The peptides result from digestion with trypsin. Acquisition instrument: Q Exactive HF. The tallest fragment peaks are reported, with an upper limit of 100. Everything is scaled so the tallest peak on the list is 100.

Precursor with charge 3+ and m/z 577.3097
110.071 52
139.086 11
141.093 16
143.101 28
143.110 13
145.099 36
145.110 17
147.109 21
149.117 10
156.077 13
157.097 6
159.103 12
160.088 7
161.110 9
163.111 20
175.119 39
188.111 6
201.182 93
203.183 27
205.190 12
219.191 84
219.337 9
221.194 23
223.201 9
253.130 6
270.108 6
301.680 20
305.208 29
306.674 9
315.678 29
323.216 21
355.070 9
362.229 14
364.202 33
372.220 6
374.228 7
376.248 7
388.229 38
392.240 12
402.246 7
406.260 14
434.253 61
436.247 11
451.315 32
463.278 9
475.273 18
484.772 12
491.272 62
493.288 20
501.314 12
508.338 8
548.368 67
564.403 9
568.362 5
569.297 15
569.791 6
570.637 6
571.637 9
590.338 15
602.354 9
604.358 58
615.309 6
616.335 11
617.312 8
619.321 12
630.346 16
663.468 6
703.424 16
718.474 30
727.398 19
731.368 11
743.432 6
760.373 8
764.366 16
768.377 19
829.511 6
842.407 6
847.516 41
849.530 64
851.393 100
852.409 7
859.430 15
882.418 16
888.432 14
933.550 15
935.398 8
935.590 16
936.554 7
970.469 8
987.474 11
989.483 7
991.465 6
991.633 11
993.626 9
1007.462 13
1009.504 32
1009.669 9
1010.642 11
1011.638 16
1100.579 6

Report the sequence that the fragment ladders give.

For precursor m/z 577.3097 and charge 3+: neutral mass 1728.907 Da.

The y ions, taken from the C-terminus, build up from water plus a proton (19.018):
y1 175.119: +156.101 = R
y3 402.246: +227.127 = a gap that may be A + R, or L/I + N, or Q + V (this step gives no order)
y4 501.314: +99.068 = V
y5 616.335: +115.021 = D
y6 731.368: +115.033 = D
y7 859.430: +128.062 = Q
y8 987.474: +128.044 = Q
How far from the last y ion to MH+? 742.44 = an unassigned stretch

b ions read from the N-terminal end; the starting point is a proton (1.007):
b1 406.260: +405.253 = T with the terminal +304.21
b2 493.288: +87.028 = S
b3 630.346: +137.058 = H
b4 743.432: +113.086 = L/I

Putting the steps together: [iTRAQ8plex]-TSHLQQDDV<gap 227.127>R. This is not a full sequence. Read L as L or I.

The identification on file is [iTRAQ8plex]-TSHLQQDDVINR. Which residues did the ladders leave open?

227.127 Da is IN, whose residues add up to 227.127.
Peptide mass: 1728.906 Da (calculated).

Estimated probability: 99%
Fragment ions: 175.119 y1, 402.246 y3, 501.314 y4, 616.335 y5, 731.368 y6, 859.430 y7, 987.474 y8, 1100.579 y9, 619.321 y10++, 406.260 b1, 493.288 b2, 630.346 b3, 315.678 b3++, 743.432 b4, 372.220 b4++, 436.247 b5++, 615.309 b8++, 842.407 y7-NH3, 970.469 y8-NH3, 475.273 b2-H2O, 306.674 b3-H2O++, 491.272 b6-H2O++, 602.354 a3, 571.637 p-NH3+++, 110.071 immonium H